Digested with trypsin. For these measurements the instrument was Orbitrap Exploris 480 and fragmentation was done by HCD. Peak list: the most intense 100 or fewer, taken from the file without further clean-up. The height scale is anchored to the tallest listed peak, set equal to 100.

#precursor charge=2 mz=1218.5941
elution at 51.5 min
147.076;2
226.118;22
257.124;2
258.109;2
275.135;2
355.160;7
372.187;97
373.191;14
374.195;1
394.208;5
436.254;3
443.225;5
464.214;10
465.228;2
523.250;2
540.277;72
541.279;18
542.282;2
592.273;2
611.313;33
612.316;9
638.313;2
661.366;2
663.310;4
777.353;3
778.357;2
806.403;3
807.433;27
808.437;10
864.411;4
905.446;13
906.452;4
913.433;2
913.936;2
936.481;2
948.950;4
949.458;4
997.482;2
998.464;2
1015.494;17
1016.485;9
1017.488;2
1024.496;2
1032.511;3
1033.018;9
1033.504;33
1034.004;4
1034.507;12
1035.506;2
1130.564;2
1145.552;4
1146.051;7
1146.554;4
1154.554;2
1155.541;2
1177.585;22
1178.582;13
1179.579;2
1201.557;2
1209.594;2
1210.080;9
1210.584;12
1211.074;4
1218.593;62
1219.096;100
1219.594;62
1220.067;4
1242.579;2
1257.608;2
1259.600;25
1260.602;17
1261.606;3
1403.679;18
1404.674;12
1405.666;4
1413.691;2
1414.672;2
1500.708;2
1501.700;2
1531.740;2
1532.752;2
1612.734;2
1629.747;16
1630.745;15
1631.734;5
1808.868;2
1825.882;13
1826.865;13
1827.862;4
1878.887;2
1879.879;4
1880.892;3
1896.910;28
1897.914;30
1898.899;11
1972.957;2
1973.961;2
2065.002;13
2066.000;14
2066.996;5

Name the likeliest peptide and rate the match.
- KGYDQANKQPEPGSEPVAPAPQQ (0.99)

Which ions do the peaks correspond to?
y1	147.076
internal-QP	226.118
y2-18	257.124
y2-17	258.109
y2	275.135
y3-17	355.160
y3	372.187
y3 iso1	373.191
y3 iso2	374.195
internal-PAPQ	394.208
internal-PVAPA	436.254
y4	443.225
b4	464.214
y5-17	523.250
y5	540.277
y5 iso1	541.279
y5 iso2	542.282
b5	592.273
y6	611.313
y6 iso1	612.316
b6	663.310
b7	777.353
b7 iso1	778.357
y8	807.433
y8 iso1	808.437
b8	905.446
b8 iso1	906.452
b17^2	913.433
b17^2 iso1	913.936
y9	936.481
b18^2	948.950
b18^2 iso1	949.458
b19^2	997.482
b9-18	1015.494
b9-17	1016.485
b9-17 iso1	1017.488
b20-17^2	1024.496
b9	1033.504
b9 iso1	1034.507
b9 iso2	1035.506
b10	1130.564
b22^2	1145.552
b22^2 iso1	1146.051
b22^2 iso2	1146.554
y22^2	1154.554
y12	1177.585
y12 iso1	1178.582
y12 iso2	1179.579
prec-18^2	1209.594
prec-17^2	1210.080
prec-17^2 iso1	1210.584
prec^2	1218.593
prec^2 iso1	1219.096
prec^2 iso2	1219.594
b11-17	1242.579
b11	1259.600
b11 iso1	1260.602
b11 iso2	1261.606
y14	1403.679
y14 iso1	1404.674
y14 iso2	1405.666
b14	1500.708
b14 iso1	1501.700
y15	1531.740
y15 iso1	1532.752
b15-17	1612.734
b15	1629.747
b15 iso1	1630.745
b17	1825.882
b18-18	1878.887
b18-17	1879.879
b18-17 iso1	1880.892
b18	1896.910
b18 iso1	1897.914
y19	1972.957
y19 iso1	1973.961
b20	2065.002
b20 iso1	2066.000
b20 iso2	2066.996

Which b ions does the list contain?
b4, b5, b6, b7, b8, b9, b10, b11, b14, b15, b17, b18, b19, b20 and b22.

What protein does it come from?
Parvulin-like PPIase (RL4297, Q1MB98, Rhizobium johnstonii), residues 271 to 293; number of other genes with the same peptide: 9.

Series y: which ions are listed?
y1, y2, y3, y4, y5, y6, y8, y9, y12, y14, y15, y19 and y22.

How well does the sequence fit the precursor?
The computed m/z is 1218.5931; the error is therefore +0.8 ppm.